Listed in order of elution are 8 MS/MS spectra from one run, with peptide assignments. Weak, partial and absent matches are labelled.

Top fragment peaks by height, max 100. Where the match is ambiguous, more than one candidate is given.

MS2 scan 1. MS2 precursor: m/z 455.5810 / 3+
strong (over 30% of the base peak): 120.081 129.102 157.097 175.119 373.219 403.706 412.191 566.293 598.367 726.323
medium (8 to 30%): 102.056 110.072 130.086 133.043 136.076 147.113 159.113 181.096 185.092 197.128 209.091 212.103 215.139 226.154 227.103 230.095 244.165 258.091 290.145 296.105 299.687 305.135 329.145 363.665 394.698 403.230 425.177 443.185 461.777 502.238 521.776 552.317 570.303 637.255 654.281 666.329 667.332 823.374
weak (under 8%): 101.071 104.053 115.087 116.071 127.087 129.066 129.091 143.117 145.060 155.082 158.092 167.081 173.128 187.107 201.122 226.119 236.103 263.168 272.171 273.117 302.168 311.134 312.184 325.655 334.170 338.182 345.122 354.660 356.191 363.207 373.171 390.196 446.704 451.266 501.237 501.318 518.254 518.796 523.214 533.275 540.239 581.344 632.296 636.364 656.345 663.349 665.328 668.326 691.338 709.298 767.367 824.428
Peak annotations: 175.119: y1, 373.219: y3, 501.318: y4, 598.367: y5, 299.687: y5 2+, 461.777: y8 2+, 518.796: y9 2+, 329.145: b3, 443.185: b4, 540.239: b5, 654.281: b6, 767.367: b7, 158.092: y1-NH3, 356.191: y3-NH3, 581.344: y5-NH3, 311.134: b3-H2O, 425.177: b4-H2O, 523.214: b5-NH3, 637.255: b6-NH3
Interpretation: (fo)-GDKNPNIPKPTR
Estimated confidence: 70%
Other contenders: nothing close

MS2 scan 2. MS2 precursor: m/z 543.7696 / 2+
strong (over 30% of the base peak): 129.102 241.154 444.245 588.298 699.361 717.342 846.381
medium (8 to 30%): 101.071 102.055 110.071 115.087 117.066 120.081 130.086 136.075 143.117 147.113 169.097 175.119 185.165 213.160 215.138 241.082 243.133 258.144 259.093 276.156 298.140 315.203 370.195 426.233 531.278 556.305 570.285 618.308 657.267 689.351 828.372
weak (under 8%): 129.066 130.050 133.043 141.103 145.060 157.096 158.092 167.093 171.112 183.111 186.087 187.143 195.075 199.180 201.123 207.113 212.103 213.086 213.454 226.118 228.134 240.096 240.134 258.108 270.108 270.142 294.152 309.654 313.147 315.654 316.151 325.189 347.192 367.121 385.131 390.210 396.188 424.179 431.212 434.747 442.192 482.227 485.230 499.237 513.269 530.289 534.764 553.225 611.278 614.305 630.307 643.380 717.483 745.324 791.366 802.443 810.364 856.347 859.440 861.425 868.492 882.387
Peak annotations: 147.113: y1, 276.156: y2, 347.192: y3, 444.245: y4, 531.278: y5, 588.298: y6, 717.342: y7, 846.381: y8, 241.154: b2, 370.195: b3, 499.237: b4, 129.102: y1-H2O, 130.086: y1-NH3, 258.144: y2-H2O, 426.233: y4-H2O, 513.269: y5-H2O, 570.285: y6-H2O, 828.372: y8-H2O, 213.160: a2, 534.764: parent-H2O 2+, 117.066: GS-CO internal, 141.103: PA-CO internal, 145.060: GS internal, 169.097: PA internal, 215.138: IE-CO internal, 241.082: EE-H2O internal, 243.133: IE internal, 259.093: EE internal, 298.140: PAE internal, 102.055: imm E
Interpretation: (fo)-VIEEGSPAEK
Estimated confidence: 85%
Other contenders: nothing close

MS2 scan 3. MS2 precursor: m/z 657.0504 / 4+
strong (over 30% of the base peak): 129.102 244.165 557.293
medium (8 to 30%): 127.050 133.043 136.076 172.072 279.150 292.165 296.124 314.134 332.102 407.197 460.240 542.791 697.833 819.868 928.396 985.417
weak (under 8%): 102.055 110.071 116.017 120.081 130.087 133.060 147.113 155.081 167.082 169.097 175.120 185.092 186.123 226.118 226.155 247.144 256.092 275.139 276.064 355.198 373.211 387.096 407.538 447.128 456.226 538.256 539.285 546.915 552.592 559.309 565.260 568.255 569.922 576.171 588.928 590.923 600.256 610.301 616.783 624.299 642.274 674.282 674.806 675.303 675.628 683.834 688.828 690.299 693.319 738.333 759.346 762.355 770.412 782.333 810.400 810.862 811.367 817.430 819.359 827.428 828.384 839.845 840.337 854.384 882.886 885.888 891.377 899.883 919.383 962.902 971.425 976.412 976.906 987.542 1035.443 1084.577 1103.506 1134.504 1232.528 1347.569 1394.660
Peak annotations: 147.113: y1, 244.165: y2, 373.211: y3, 460.240: y4, 557.293: y5, 279.150: y5 2+, 827.428: y8, 292.165: b2, 407.197: b3, 565.260: b5, 693.319: b6, 1394.660: b12, 697.833: b12 2+, 762.355: b13 2+, 819.868: b14 2+, 546.915: b14 3+, 899.883: b15 2+, 600.256: b15 3+, 928.396: b16 2+, 985.417: b17 2+, 690.299: b18 3+, 129.102: y1-H2O, 130.087: y1-NH3, 226.155: y2-H2O, 355.198: y3-H2O, 539.285: y5-H2O, 810.400: y8-NH3, 275.139: b2-NH3, 675.303: b6-H2O, 688.828: b12-H2O 2+, 810.862: b14-H2O 2+, 891.377: b15-NH3 2+, 919.383: b16-H2O 2+, 976.412: b17-H2O 2+, 976.906: b17-NH3 2+, 167.082: PS-H2O internal, 172.072: GN internal, 185.092: PS internal, 276.064: DC(cam) internal, 296.124: PSE-H2O internal, 314.134: PSE internal, 332.102: C(cam)GN internal, 447.128: DC(cam)GN internal, 102.055: imm E, 133.043: imm C(cam), 136.076: imm Y, 811.367: b14-H2O 2+ iso1
Interpretation: YKDSAQKDDMIVEDC(cam)GNVPSEPK
Estimated confidence: 75%
Other contenders: nothing close

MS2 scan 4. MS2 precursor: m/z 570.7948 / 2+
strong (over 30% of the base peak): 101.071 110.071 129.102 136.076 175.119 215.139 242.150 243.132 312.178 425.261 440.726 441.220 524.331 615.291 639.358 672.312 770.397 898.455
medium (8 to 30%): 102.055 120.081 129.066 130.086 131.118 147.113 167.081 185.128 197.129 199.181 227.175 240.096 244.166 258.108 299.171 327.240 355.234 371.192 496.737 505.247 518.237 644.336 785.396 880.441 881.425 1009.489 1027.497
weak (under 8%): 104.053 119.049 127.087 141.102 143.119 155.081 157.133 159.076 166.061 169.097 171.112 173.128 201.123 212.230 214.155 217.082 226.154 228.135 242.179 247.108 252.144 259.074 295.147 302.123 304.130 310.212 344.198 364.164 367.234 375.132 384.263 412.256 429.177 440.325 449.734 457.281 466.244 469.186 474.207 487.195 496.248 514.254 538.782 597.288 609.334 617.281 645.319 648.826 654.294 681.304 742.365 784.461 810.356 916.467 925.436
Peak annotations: 175.119: y1, 312.178: y2, 425.261: y3, 524.331: y4, 639.358: y5, 770.397: y6, 898.455: y7, 449.734: y7 2+, 1027.497: y8, 514.254: y8 2+, 243.132: b2, 371.192: b3, 880.441: y7-H2O, 881.425: y7-NH3, 440.726: y7-H2O 2+, 441.220: y7-NH3 2+, 1009.489: y8-H2O, 505.247: y8-H2O 2+, 215.139: a2, 240.096: EQ-H2O internal, 258.108: EQ internal, 375.132: QMD internal, 101.071: imm Q, 102.055: imm E, 104.053: imm M, 110.071: imm H
Interpretation: LEQMDVIHR
Estimated confidence: 99%
Other contenders: nothing close

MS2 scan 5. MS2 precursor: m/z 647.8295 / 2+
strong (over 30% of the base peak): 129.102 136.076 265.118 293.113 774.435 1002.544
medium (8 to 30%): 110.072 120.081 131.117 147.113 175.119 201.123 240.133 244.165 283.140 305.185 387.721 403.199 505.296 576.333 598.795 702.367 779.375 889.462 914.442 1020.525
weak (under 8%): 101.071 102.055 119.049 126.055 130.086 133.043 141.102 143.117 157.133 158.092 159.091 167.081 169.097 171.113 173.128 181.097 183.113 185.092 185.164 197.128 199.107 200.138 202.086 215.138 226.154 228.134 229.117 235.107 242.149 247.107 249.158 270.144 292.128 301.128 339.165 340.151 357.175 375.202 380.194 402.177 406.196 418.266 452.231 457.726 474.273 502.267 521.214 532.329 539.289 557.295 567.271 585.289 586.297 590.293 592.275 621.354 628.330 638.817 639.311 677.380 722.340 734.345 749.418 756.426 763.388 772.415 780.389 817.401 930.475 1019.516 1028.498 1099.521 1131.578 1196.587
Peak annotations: 147.113: y1, 305.185: y3, 418.266: y4, 505.296: y5, 576.333: y6, 677.380: y7, 774.435: y8, 387.721: y8 2+, 889.462: y9, 1002.544: y10, 1131.578: y11, 293.113: b2, 406.196: b3, 129.102: y1-H2O, 130.086: y1-NH3, 200.138: y2-H2O, 201.123: y2-NH3, 756.426: y8-H2O, 557.295: y11-H2O 2+, 265.118: a2, 638.817: parent-H2O 2+, 639.311: parent-NH3 2+, 171.113: PT-CO internal, 181.097: PT-H2O internal, 199.107: PT internal, 229.117: LD internal, 270.144: PTA internal, 357.175: PTAS internal, 136.076: imm Y
Interpretation: YQ(deam)LDPTASISAK
Estimated confidence: 99%
Other contenders: nothing close

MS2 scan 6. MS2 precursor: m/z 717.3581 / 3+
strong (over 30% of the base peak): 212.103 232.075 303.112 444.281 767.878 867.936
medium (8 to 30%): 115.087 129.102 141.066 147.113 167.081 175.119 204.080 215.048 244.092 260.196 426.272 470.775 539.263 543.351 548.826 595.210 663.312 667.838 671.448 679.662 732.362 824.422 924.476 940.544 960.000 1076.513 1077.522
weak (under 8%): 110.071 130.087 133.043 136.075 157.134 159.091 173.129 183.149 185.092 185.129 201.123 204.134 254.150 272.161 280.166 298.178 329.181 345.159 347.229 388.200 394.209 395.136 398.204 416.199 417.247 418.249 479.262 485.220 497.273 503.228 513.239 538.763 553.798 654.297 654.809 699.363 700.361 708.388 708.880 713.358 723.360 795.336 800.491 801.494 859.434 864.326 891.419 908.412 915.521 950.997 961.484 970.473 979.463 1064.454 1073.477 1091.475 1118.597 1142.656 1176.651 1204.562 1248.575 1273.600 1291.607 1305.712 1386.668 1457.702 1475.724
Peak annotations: 147.113: y1, 260.196: y2, 347.229: y3, 444.281: y4, 543.351: y5, 671.448: y6, 940.544: y9, 470.775: y9 2+, 548.826: y10 2+, 667.838: y12 2+, 732.362: y13 2+, 767.878: y14 2+, 824.422: y15 2+, 867.936: y16 2+, 924.476: y17 2+, 960.000: y18 2+, 232.075: b2, 303.112: b3, 416.199: b4, 503.228: b5, 654.297: b12 2+, 129.102: y1-H2O, 130.087: y1-NH3, 426.272: y4-H2O, 723.360: y13-H2O 2+, 859.434: y16-NH3 2+, 950.997: y18-H2O 2+, 485.220: b5-H2O, 204.080: a2, 388.200: a4, 157.134: AL-CO internal, 167.081: PS-H2O internal, 173.129: LS-CO internal, 185.092: PS internal, 185.129: AL internal, 201.123: LS internal, 254.150: ALS-H2O internal, 272.161: ALS internal, 280.166: PSI-H2O internal, 298.178: PSI internal, 345.159: C(cam)AL internal, 395.136: SC(triox)R internal, 398.204: PGDK internal, 497.273: PGDKV internal, 133.043: imm C(cam)
Interpretation: AC(cam)ALSIAESC(triox)RPGDKVPSIK
Estimated confidence: 85%
Other contenders: nothing close

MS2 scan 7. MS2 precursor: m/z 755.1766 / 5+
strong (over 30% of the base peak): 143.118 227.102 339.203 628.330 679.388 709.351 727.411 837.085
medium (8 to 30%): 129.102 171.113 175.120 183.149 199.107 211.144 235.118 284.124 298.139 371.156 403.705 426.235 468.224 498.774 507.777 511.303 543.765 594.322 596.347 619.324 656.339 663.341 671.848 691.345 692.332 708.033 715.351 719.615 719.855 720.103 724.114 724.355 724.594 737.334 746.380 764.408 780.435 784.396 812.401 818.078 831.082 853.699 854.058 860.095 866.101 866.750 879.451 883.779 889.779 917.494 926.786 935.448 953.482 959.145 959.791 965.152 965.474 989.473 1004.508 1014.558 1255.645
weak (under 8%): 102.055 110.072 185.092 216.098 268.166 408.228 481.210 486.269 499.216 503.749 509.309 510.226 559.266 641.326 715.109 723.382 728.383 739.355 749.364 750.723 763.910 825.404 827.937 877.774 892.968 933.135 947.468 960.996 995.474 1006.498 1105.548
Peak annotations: 175.120: y1, 511.303: y5, 679.388: y7, 780.435: y8, 917.494: y9, 1014.558: y10, 507.777: y10 2+, 1255.645: y13, 628.330: y13 2+, 671.848: y14 2+, 728.383: y15 2+, 763.910: y16 2+, 827.937: y17 2+, 960.996: y19 2+, 1004.508: y20 2+, 750.723: y22 3+, 784.396: y23 3+, 818.078: y24 3+, 837.085: y25 3+, 866.101: y26 3+, 889.779: y27 3+, 965.152: y29 3+, 171.113: b2, 268.166: b3, 509.309: b5, 596.347: b6, 879.451: b9, 1105.548: b11, 498.774: y10-H2O 2+, 619.324: y13-H2O 2+, 663.341: y14-NH3 2+, 143.118: a2, 216.098: ASG internal, 284.124: PAD internal, 298.139: PEA internal, 339.203: PIQ internal, 371.156: SPAD internal, 426.235: PIQS internal, 594.322: PIQSPA internal, 102.055: imm E, 110.072: imm H, 764.408: y16 2+ iso1
Interpretation: AVPIQSPADPEASGTTELSHEQALSPGSPHTPAPPAAR
Estimated confidence: 99%
Other contenders: nothing close

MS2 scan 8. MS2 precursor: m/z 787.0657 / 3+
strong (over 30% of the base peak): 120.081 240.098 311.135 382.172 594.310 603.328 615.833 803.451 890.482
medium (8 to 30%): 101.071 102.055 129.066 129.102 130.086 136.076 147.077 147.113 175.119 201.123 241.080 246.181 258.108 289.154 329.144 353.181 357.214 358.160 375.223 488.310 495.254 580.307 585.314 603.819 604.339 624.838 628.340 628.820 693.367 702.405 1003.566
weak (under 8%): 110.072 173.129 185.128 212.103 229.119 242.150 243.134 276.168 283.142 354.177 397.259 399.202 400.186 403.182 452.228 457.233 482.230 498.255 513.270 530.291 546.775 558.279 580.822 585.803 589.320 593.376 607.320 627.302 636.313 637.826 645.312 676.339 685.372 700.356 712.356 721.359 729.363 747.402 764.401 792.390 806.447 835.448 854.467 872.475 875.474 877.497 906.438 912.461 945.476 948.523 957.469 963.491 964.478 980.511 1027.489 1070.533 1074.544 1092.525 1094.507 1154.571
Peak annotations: 147.113: y1, 246.181: y2, 375.223: y3, 488.310: y4, 603.328: y5, 702.405: y6, 803.451: y7, 890.482: y8, 1003.566: y9, 1154.571: y10, 980.511: y17 2+, 258.108: b2, 329.144: b3, 400.186: b4, 513.270: b5, 1092.525: b10, 546.775: b10 2+, 129.102: y1-H2O, 130.086: y1-NH3, 357.214: y3-H2O, 585.314: y5-H2O, 685.372: y6-NH3, 872.475: y8-H2O, 240.098: b2-H2O, 241.080: b2-NH3, 311.135: b3-H2O, 382.172: b4-H2O, 495.254: b5-H2O, 1074.544: b10-H2O, 594.310: b11-H2O 2+, 102.055: a1, 173.129: LS-CO internal, 185.128: AL internal, 201.123: LS internal, 229.119: DL internal, 242.150: LQ internal, 243.134: LE internal, 358.160: DLE internal, 403.182: STVD internal, 452.228: EGHK internal, 101.071: imm Q, 110.072: imm H
Interpretation: EQAALQEGHKLC(triox)LSTVDLEVK
Estimated confidence: 85%
Other contenders: nothing close

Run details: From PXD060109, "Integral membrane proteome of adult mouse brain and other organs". organism=Mus musculus. Sample details: genotype: wild type; material: kidney; extract: integral membrane fraction (carbonate-extracted); time: adult. The proteins were cleaved with trypsin.